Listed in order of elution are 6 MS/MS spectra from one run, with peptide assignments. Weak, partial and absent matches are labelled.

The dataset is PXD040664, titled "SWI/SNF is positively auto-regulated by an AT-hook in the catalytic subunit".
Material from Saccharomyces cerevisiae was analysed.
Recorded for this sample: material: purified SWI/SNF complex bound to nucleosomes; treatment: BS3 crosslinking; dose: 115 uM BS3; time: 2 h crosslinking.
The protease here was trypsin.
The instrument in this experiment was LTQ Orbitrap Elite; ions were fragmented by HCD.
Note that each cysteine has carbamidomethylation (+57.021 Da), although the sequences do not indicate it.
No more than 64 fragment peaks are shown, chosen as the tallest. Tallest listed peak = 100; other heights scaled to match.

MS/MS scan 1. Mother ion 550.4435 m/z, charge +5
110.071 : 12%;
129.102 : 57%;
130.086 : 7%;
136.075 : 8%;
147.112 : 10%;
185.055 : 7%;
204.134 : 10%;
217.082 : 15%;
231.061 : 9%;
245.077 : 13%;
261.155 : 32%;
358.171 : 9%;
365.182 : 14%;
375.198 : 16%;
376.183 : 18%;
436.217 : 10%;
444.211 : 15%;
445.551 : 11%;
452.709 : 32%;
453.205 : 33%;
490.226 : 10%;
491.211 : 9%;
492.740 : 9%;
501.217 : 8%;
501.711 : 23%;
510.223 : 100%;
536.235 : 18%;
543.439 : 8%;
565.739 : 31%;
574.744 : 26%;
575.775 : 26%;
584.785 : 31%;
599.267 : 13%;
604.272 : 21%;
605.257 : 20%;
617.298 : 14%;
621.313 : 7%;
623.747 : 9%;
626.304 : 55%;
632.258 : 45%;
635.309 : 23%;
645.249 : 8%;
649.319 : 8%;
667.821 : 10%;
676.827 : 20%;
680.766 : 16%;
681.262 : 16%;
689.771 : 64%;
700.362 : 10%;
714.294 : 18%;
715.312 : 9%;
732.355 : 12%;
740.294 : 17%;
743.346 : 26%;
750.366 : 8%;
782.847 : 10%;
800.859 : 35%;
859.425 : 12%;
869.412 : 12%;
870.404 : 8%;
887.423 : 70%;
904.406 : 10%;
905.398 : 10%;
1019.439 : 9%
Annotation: 147.112 (y1); 204.134 (y2); 261.155 (y3); 375.198 (y4); 490.226 (y5); 604.272 (y6); 904.406 (y9); 452.709 (y9++); 1019.439 (y10); 510.223 (y10++); 574.744 (y11++); 632.258 (y12++); 689.771 (y13++); 740.294 (y14++); 536.235 (b4); 649.319 (b5); 750.366 (b6); 887.423 (b7); 444.211 (b7++); 492.740 (b8++); 584.785 (b10++); 635.309 (b11++); 743.346 (b13++); 800.859 (b14++); 129.102 (y1-H2O); 130.086 (y1-NH3); 358.171 (y4-NH3); 501.217 (y10-H2O++); 501.711 (y10-NH3++); 565.739 (y11-H2O++); 623.747 (y12-NH3++); 680.766 (y13-H2O++); 681.262 (y13-NH3++); 869.412 (b7-H2O); 870.404 (b7-NH3); 575.775 (b10-H2O++); 626.304 (b11-H2O++); 676.827 (b12-H2O++); 859.425 (a7); 217.082 (internal TD); 231.061 (internal DD); 245.077 (internal DE); 599.267 (internal PPSTTD); 110.071 (imm. H); 136.075 (imm. Y)
Best candidate: KYDEITHPPSTTDDEN[Deamidated]GDKNDNGGK - medium, 70%; or KYDEITHPPSTTDDENGDKNDN[Deamidated]GGK - very low, 15%; or KYDEITHPPSTTDDENGDKN[Deamidated]DNGGK - very low, 10%
These differ only in where the modification sits.
Organism: Saccharomyces cerevisiae
Neutral mass: 2747.181 Da

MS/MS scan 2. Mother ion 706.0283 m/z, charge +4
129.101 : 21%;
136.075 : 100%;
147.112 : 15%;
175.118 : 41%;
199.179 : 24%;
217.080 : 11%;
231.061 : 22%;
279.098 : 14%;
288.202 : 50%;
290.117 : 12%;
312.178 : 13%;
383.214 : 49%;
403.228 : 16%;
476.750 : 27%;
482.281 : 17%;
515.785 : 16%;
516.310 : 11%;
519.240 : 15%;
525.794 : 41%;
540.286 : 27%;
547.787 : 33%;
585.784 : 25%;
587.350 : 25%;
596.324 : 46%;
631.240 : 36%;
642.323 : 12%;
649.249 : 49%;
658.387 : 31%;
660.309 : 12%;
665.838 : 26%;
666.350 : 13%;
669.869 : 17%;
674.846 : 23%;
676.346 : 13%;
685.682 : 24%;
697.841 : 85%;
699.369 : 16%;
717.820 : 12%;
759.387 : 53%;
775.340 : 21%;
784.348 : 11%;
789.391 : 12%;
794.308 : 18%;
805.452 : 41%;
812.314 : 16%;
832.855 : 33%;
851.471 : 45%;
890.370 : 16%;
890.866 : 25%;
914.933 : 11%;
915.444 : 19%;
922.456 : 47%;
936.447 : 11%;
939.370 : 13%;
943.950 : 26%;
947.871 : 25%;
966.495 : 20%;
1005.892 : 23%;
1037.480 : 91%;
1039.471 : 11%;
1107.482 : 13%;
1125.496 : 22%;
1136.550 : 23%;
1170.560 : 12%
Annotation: 175.118 (y1); 312.178 (y2); 383.214 (y3); 482.281 (y4); 596.324 (y5); 759.387 (y6); 922.456 (y7); 1037.480 (y8); 519.240 (y8++); 1136.550 (y9); 717.820 (y12++); 775.340 (y13++); 832.855 (y14++); 890.370 (y15++); 947.871 (y16++); 649.249 (b5); 812.314 (b6); 939.370 (y16-NH3++); 631.240 (b5-H2O); 794.308 (b6-H2O); 231.061 (internal DD); 279.098 (internal YD); 136.075 (imm. Y); 890.866 (y15++ isotope)
Best candidate: M[Oxidation]KDEEYDDDDDNSN[Ammonia-loss]VDYYNVAHR - very low, 35%; or M[Oxidation]KDEEYDDDDDN[Ammonia-loss]SNVDYYNVAHR - very low, 35%
These differ only in where the modification sits.
Neutral mass: 2820.084 Da

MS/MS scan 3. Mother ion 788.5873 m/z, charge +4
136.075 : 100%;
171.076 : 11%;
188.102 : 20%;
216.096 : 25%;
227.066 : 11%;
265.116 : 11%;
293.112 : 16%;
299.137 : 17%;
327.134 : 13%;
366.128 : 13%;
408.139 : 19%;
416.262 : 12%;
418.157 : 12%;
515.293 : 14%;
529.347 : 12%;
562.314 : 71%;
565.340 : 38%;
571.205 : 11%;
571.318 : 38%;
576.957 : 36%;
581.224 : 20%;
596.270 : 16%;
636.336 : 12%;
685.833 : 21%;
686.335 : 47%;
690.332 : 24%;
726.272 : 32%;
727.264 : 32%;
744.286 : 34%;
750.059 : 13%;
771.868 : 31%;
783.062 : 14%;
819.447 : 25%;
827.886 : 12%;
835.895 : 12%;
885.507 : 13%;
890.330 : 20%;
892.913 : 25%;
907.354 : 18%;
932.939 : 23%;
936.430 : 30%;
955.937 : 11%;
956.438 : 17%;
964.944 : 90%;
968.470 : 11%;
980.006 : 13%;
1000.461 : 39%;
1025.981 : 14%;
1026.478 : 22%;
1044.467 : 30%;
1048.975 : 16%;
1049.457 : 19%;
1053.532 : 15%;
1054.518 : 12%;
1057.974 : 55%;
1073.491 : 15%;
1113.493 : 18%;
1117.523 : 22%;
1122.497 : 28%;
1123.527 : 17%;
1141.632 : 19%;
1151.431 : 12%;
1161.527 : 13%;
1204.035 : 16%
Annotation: 636.336 (y5); 1117.523 (y9); 690.332 (y11++); 771.868 (y12++); 835.895 (y13++); 892.913 (y14++); 936.430 (y15++); 964.944 (y16++); 1000.461 (y17++); 1057.974 (y18++); 1122.497 (y19++); 1204.035 (y20++); 216.096 (b2); 418.157 (b4); 581.224 (b5); 744.286 (b6); 907.354 (b7); 1151.431 (b9); 1053.532 (y9-CH4SO); 932.939 (y16-CH4SO++); 955.937 (y16-H2O++); 956.438 (y16-NH3++); 1025.981 (y18-CH4SO++); 1048.975 (y18-H2O++); 1049.457 (y18-NH3++); 1113.493 (y19-H2O++); 726.272 (b6-H2O); 727.264 (b6-NH3); 890.330 (b7-NH3); 188.102 (a2); 265.116 (internal YE-CO); 293.112 (internal YE); 299.137 (internal YY-CO); 327.134 (internal YY); 366.128 (internal SDY); 408.139 (internal YED); 571.205 (internal YYED); 136.075 (imm. Y); 1026.478 (y18-CH4SO++ isotope)
Best candidate: NTSDYYYEDAGSNQYYVTQHDKM[Oxidation]VDK at M+1 - high, 99%
Organism: Saccharomyces cerevisiae
Neutral mass: 3150.320 Da (M+1 peak)
Order not fixed by the main ion series: N1-T2, S3-D4, Y16-V17, T18-D21, K22-K26

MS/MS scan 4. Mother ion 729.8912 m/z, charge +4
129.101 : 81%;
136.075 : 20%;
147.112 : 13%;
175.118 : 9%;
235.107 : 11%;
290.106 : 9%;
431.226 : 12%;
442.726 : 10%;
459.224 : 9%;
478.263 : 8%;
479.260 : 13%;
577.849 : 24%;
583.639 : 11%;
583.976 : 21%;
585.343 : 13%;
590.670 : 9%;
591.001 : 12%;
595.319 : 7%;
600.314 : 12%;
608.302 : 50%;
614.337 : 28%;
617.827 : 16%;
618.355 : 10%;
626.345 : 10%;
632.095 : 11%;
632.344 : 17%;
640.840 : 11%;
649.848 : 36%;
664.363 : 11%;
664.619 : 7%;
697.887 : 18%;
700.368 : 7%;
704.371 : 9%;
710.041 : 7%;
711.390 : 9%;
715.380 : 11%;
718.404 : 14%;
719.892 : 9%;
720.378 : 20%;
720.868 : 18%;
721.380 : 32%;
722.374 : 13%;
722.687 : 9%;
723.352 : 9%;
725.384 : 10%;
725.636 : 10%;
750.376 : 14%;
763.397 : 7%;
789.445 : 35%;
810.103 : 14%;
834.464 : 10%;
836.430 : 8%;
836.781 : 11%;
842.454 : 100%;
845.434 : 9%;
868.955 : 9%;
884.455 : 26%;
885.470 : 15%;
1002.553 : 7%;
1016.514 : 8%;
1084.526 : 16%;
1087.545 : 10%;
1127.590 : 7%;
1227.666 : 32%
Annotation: 147.112 (y1); 718.404 (y7); 789.445 (y8); 1002.553 (y10); 1227.666 (y12); 614.337 (y12++); 834.464 (y16++); 810.103 (y22+++); 842.454 (y23+++); 632.095 (y23++++); 431.226 (b7++); 129.101 (y1-H2O); 836.430 (b14-NH3++); 884.455 (b15-H2O++); 235.107 (a2); 725.384 (parent-NH3++++); 136.075 (imm. Y); 632.344 (y23++++ isotope); 725.636 (parent-NH3++++ isotope)
Best candidate: DFKPPYIYSHVNKVPQNVAGDKTAVK at M+1 - medium, 70%; or DFKPPYIYSHVN[Deamidated]KVPQNVAGDKTAVK - very low, 20%
The extra dalton could be deamidation or an isotope peak.
Organism: Saccharomyces cerevisiae
Neutral mass: 2915.536 Da (M+1 peak)

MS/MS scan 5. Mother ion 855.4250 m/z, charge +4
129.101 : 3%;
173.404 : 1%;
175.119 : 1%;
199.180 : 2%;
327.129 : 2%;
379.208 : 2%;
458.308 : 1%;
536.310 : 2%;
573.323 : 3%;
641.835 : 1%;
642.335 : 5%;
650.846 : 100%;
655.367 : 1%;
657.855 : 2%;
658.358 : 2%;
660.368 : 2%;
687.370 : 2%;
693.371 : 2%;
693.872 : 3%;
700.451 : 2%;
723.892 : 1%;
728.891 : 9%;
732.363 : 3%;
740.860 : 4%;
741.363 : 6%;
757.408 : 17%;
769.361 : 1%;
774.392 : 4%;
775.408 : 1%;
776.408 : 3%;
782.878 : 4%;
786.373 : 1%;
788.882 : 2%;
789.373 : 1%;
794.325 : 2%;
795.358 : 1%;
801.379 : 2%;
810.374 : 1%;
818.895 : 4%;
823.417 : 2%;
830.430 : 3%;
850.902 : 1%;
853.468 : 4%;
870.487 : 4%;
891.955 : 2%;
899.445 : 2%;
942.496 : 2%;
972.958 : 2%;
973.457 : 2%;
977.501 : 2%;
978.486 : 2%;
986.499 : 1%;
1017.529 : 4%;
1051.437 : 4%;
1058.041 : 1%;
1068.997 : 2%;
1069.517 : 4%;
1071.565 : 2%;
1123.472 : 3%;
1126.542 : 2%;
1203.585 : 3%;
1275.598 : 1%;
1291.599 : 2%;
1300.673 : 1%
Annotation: 573.323 (y5); 660.368 (y6); 757.408 (y7); 379.208 (y7++); 870.487 (y8); 1017.529 (y9); 1203.585 (y11); 818.895 (y16++); 657.855 (b12++); 693.371 (b13++); 728.891 (b14++); 891.955 (b17++); 942.496 (b18++); 1058.041 (b21++); 801.379 (b24+++); 129.101 (y1-H2O); 642.335 (y6-H2O); 853.468 (y8-NH3); 810.374 (y16-NH3++); 972.958 (y19-H2O++); 973.457 (y19-NH3++); 977.501 (b19-NH3++); 327.129 (internal PND); 658.358 (b12++ isotope); 693.872 (b13++ isotope)
Best candidate: LPGKVNTKEEFAAAPNDTSSGTN[Deamidated]AM[Oxidation]LPSPESLK - medium, 70%; or LPGKVNTKEEFAAAPNDTSSGTNAM[Oxidation]LPSPESLK at M+1 - very low, 15%
The extra dalton could be deamidation or an isotope peak.
Organism: Saccharomyces cerevisiae
Neutral mass: 3417.671 Da

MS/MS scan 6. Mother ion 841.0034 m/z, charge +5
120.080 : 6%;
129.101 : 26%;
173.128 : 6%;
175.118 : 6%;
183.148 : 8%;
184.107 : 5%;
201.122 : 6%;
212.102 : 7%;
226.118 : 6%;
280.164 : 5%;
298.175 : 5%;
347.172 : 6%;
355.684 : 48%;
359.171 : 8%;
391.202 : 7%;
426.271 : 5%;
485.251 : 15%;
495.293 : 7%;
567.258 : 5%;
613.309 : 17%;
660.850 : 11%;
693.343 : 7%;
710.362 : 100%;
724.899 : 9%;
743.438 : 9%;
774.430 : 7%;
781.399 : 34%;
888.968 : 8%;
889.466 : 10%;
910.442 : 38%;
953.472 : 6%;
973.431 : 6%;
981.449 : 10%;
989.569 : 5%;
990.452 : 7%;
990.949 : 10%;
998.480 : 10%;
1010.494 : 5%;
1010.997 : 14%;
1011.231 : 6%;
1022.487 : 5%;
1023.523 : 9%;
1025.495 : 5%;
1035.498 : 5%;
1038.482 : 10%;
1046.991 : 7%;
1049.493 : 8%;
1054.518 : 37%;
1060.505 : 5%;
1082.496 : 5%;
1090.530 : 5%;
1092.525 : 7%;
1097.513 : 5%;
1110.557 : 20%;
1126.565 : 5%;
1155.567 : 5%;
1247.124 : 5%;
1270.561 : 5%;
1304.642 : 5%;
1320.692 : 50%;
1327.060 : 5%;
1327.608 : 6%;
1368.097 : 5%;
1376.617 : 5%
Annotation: 175.118 (y1); 485.251 (y3); 613.309 (y4); 710.362 (y5); 355.684 (y5++); 781.399 (y6); 391.202 (y6++); 910.442 (y7); 1023.523 (y8); 1110.557 (y9); 1320.692 (y11); 660.850 (y11++); 724.899 (y12++); 774.430 (y13++); 888.968 (y15++); 212.102 (b2); 359.171 (b3); 1054.518 (b9); 1155.567 (b10); 990.452 (b18++); 1046.991 (b19++); 693.343 (y5-NH3); 347.172 (y5-NH3++); 981.449 (b18-H2O++); 1038.482 (b19-NH3++); 184.107 (a2); 173.128 (internal SI-CO); 201.122 (internal SI); 226.118 (internal PQ); 280.164 (internal PIS-H2O); 298.175 (internal PIS); 426.271 (internal KPIS); 120.080 (imm. F); 889.466 (y15++ isotope); 990.949 (b18++ isotope)
Best candidate: NPFNKPNIETGENHN[Deamidated]GQSISNENDVKPISIEAPQFYR at M+2 - low, 50%; or NPFNKPNIETGENHNGQSISN[Deamidated]ENDVKPISIEAPQFYR at M+2 - very low, 15%; or NPFNKPNIETGEN[Deamidated]HNGQSISNENDVKPISIEAPQFYR at M+2 - very low, 10%; or NPFNKPNIETGENHNGQ[Deamidated]SISNENDVKPISIEAPQFYR at M+2 - very low, 5%
Neutral mass: 4199.981 Da (M+2 peak)